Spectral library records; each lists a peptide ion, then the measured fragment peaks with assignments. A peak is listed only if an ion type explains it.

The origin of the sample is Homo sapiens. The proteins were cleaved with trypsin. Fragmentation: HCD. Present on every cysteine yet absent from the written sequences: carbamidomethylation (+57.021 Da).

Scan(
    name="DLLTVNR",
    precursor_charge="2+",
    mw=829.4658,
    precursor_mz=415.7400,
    ions=[
    (158.0922,0.04,"y1-NH3+"),
    (175.1191,0.29,"y1+"),
    (187.1440,0.04,"int LT-CO"),
    (197.1285,0.04,"int LT-H2O"),
    (201.1237,1.00,"a2+"),
    (215.1396,0.05,"int LT"),
    (229.1183,0.39,"b2+"),
    (272.1342,0.05,"y2-NH3+"),
    (289.1620,0.05,"y2+"),
    (388.2292,0.15,"y3+"),
    (489.2779,0.67,"y4+"),
    (584.3503,0.11,"y5-H2O+"),
    (585.3415,0.03,"y5-NH3+"),
    (602.3628,0.76,"y5+")
]
)
Match confidence: very strong

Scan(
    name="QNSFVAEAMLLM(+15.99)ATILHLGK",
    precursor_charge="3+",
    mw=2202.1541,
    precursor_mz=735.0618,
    ions=[
    (104.0526,0.56,"imm(M)"),
    (120.0805,0.61,"imm(F)"),
    (204.1335,0.37,"y2+"),
    (226.0815,0.27,"b2-NH3+"),
    (243.1086,0.31,"b2+"),
    (313.1136,0.31,"b3-NH3+"),
    (317.2169,0.30,"y3+"),
    (454.2761,0.69,"y4+"),
    (460.1801,0.34,"b4-NH3+"),
    (559.2500,0.23,"b5-NH3+"),
    (567.3613,0.44,"y5+"),
    (613.3713,0.17,"y11++"),
    (678.8892,0.17,"y12++"),
    (714.4074,0.19,"y13++"),
    (758.3396,0.25,"b7-H2O+"),
    (781.4936,0.66,"y7+"),
    (814.4444,0.45,"y15++"),
    (829.3815,0.42,"b8-H2O+"),
    (830.3682,0.35,"b8-NH3+"),
    (847.3906,0.28,"b8+"),
    (852.5294,1.00,"y8+"),
    (935.5657,0.52,"y9-CH4SO+"),
    (960.4207,0.40,"b9-H2O+"),
    (961.4039,0.21,"b9-NH3+"),
    (978.4366,0.32,"b9+"),
    (999.5624,0.95,"y9+"),
    (1048.6528,0.44,"y10-CH4SO+"),
    (1073.5011,0.31,"b10-H2O+"),
    (1112.6481,0.94,"y10+"),
    (1225.7332,0.46,"y11+"),
    (1356.7604,0.17,"y12+")
]
)
Match confidence: very strong

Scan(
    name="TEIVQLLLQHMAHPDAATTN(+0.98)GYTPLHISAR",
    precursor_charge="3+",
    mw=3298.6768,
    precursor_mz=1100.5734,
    ions=[
    (110.0712,0.09,"imm(H)"),
    (175.1191,0.08,"y1+"),
    (203.1029,0.20,"a2+"),
    (213.1600,0.06,"int IV"),
    (228.1343,0.11,"int VQ"),
    (231.0977,1.00,"b2+"),
    (242.1503,0.07,"int QL"),
    (284.1246,0.07,"int PDA"),
    (333.1883,0.14,"y3+"),
    (340.1439,0.07,"int HMA"),
    (341.2185,0.19,"int IVQ"),
    (344.1818,0.71,"b3+"),
    (355.1616,0.05,"int PDAA"),
    (355.2345,0.07,"int QLL"),
    (415.2551,0.05,"a4+"),
    (443.2498,0.19,"b4+"),
    (446.2722,0.09,"y4+"),
    (454.3018,0.07,"int IVQL"),
    (477.2025,0.06,"int HMAH"),
    (553.2979,0.06,"b5-H2O+"),
    (571.3083,0.14,"b5+"),
    (583.3298,0.09,"y5+"),
    (666.3813,0.09,"b6-H2O+"),
    (684.3936,0.17,"b6+"),
    (779.4655,0.05,"b7-H2O+"),
    (793.4680,0.28,"y7+"),
    (797.4767,0.08,"b7+"),
    (893.4419,0.08,"y17++"),
    (894.5160,0.08,"y8+"),
    (1057.5808,0.08,"y9+"),
    (1063.0128,0.05,"y20++"),
    (1114.6013,0.77,"y10+"),
    (1131.5406,0.10,"y21++"),
    (1187.0609,0.07,"y22-NH3++"),
    (1229.6277,0.24,"y11+"),
    (1252.1122,0.10,"y23++"),
    (1300.1489,0.04,"y24-NH3++"),
    (1306.7213,0.05,"b11+"),
    (1308.6511,0.07,"y24++"),
    (1309.1554,0.14,"y24++ isotope"),
    (1330.6760,0.19,"y12+"),
    (1365.1964,0.08,"y25++"),
    (1377.7567,0.07,"b12+"),
    (1420.7184,0.08,"y26-NH3++"),
    (1429.2311,0.05,"y26++"),
    (1431.7220,0.14,"y13+"),
    (1502.7504,0.08,"y14+"),
    (1514.8151,0.05,"b13+"),
    (1515.8240,0.05,"b13+ isotope"),
    (1573.7964,0.12,"y15+"),
    (1785.8772,0.18,"y17+")
]
)
Match confidence: strong

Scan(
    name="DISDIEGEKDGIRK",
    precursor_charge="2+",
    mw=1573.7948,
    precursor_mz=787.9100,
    ions=[
    (129.1027,0.31,"y1-H2O+"),
    (147.1132,0.10,"y1+"),
    (201.1238,1.00,"a2+"),
    (229.1192,0.48,"b2+"),
    (243.1333,0.09,"int IE"),
    (244.1293,0.13,"int KD"),
    (316.1516,0.21,"b3+"),
    (413.1660,0.11,"b4-H2O+"),
    (431.1791,0.45,"b4+"),
    (473.3212,0.58,"y4+"),
    (516.2739,0.16,"y9++"),
    (572.8200,0.20,"y10++"),
    (588.3470,0.20,"y5+"),
    (673.2971,0.06,"b6+"),
    (673.8540,0.25,"y12++"),
    (716.4402,0.16,"y6+"),
    (730.3890,0.06,"y13++"),
    (778.9001,0.14,"parent-H2O++"),
    (779.4015,0.18,"parent-NH3++"),
    (845.4937,0.10,"y7+"),
    (902.5122,0.61,"y8+"),
    (1031.5537,0.58,"y9+"),
    (1102.4960,0.14,"b10+"),
    (1144.6434,0.13,"y10+"),
    (1259.6663,0.13,"y11+"),
    (1346.6925,0.21,"y12+")
]
)
Match confidence: very strong